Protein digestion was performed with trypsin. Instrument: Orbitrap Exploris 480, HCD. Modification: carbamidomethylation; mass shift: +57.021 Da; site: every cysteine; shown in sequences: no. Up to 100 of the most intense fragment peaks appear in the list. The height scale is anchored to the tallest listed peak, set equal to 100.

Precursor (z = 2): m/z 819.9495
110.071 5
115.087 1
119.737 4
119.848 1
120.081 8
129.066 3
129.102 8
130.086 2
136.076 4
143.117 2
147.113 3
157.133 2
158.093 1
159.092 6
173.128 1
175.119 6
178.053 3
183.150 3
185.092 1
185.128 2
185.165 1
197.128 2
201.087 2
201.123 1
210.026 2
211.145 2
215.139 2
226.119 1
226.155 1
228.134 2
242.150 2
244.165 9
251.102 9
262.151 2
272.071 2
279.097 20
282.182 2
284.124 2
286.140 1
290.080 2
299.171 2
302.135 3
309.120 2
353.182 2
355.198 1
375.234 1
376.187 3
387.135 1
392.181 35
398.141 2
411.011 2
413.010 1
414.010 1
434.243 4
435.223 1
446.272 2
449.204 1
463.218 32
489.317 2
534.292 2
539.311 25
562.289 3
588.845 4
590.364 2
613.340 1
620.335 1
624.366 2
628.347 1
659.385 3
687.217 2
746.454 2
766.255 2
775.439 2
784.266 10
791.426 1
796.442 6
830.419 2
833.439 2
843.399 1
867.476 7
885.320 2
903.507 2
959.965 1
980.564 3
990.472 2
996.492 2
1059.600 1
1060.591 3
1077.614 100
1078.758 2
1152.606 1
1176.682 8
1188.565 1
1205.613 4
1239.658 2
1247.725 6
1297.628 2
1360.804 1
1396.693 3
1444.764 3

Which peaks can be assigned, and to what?
175.119 y1 +R; 446.272 y4 +SLA; 659.385 y6 +NV; 796.442 y7 +H; 867.476 y8 +A; 434.243 y8^2; 980.564 y9 +I; 1077.614 y10 +P; 539.311 y10^2; 1176.682 y11 +V; 588.845 y11^2; 1247.725 y12 +A; 624.366 y12^2; 1360.804 y13 +L; 279.097 b2 +DY; 392.181 b3 +L; 463.218 b4 +A; 562.289 b5 +V; 158.093 y1-17; 1059.600 y10-18; 1060.591 y10-17; 251.102 a2; 435.223 a4; 534.292 a5; 157.133 int(LA-28); 173.128 int(SL-28); 183.150 int(PI-28); 185.128 int(LA); 197.128 int(VP); 201.123 int(SL); 211.145 int(PI); 282.182 int(PIA); 110.071 imm H; 136.076 imm Y

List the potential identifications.
* DYLAVPIAHNVSLAR | near certain, 99%